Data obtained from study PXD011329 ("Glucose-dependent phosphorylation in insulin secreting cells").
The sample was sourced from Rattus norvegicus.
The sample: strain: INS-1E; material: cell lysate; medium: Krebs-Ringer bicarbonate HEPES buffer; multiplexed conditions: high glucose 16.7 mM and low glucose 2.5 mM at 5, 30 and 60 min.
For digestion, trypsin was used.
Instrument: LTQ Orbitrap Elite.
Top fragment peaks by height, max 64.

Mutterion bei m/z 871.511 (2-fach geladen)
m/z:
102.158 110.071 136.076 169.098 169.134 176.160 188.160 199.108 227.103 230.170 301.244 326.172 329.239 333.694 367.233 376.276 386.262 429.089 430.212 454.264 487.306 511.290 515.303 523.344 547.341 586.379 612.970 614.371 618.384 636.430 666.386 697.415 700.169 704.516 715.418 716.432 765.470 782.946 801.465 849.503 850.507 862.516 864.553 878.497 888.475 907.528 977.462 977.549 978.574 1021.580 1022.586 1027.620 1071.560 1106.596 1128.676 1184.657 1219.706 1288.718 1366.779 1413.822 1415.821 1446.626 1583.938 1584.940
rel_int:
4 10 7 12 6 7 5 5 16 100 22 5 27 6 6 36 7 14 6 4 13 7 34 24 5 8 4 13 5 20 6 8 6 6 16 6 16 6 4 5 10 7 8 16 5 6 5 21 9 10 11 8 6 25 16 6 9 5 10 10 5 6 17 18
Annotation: 136.076 (imm(Y)); 230.170 (intact tag); 301.244 (a1); 329.239 (b1); 376.276 (y1); 386.262 (b2); 487.306 (a3); 515.303 (b3); 523.344 (y2); 586.379 (a4); 614.371 (b4); 636.430 (y3); 697.415 (b5-H2O); 715.418 (b5); 765.470 (y4); 862.516 (prec-H2O++); 864.553 (y5); 977.549 (b7); 1106.596 (b8)
Suggested sequence: [TMT6plex]-VGEVTYVELFK[TMT6plex]
Assignment confidence: 0.99
Other possibilities: none
Modified residues: a TMT 6/10/11-plex tag on the N-terminus and a TMT 6/10/11-plex tag on K11
Theoretical neutral mass: 1741.0068 Da
Matched intensity: 54%
Bonds covered: 10 of 10
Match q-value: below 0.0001
Measured neutral mass: 1741.007 Da
Order taken from the database: none